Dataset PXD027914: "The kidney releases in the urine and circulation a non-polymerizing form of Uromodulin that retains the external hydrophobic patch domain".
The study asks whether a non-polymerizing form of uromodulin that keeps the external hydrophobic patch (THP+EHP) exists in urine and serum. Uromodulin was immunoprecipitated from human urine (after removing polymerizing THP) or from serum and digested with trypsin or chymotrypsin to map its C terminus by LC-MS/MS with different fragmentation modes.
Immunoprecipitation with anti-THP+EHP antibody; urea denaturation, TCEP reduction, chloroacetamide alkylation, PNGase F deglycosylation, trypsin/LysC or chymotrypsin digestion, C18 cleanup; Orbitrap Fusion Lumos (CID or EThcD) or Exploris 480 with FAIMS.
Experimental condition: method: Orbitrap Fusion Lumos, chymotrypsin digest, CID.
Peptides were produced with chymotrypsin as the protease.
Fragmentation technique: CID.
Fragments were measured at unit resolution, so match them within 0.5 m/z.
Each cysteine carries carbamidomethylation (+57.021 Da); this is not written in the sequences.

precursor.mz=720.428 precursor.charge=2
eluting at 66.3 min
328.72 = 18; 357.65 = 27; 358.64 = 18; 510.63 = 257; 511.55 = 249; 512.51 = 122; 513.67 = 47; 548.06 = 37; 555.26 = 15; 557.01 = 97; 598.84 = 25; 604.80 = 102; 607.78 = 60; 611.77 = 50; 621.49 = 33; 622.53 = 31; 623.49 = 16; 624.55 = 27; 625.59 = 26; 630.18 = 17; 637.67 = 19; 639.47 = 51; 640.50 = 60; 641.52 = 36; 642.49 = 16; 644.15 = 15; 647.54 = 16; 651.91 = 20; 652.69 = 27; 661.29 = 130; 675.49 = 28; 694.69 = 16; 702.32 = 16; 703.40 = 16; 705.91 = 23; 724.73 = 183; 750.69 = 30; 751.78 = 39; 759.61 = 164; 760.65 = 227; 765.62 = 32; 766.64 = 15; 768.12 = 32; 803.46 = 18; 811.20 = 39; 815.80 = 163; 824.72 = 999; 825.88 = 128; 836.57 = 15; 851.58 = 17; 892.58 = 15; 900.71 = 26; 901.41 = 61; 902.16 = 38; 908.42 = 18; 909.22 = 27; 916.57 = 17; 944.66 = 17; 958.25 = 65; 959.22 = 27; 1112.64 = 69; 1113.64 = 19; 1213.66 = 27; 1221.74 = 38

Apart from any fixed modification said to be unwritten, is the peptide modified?
No reportable modification.

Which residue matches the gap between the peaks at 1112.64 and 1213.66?
Observed 101.02, residue mass 101.05, matched to threonine (T).

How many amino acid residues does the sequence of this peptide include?
It contains 14 residues.

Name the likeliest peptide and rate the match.
1) LITPVLQAGKAEVT (0.99)

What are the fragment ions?
| m/z | ion |
|---|---|
| 557.01 | y11^2 |
| 661.29 | b13^2 |
| 675.49 | y7 |
| 765.62 | b7 |
| 766.64 | b7 13C |
| 1112.64 | y11 |
| 1113.64 | y11 13C |
| 1213.66 | y12 |
| 1221.74 | b12 |

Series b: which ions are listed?
b7, b12 and b13.

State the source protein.
Lysosomal alpha-glucosidase (GAA, P10253), residues 751 to 764.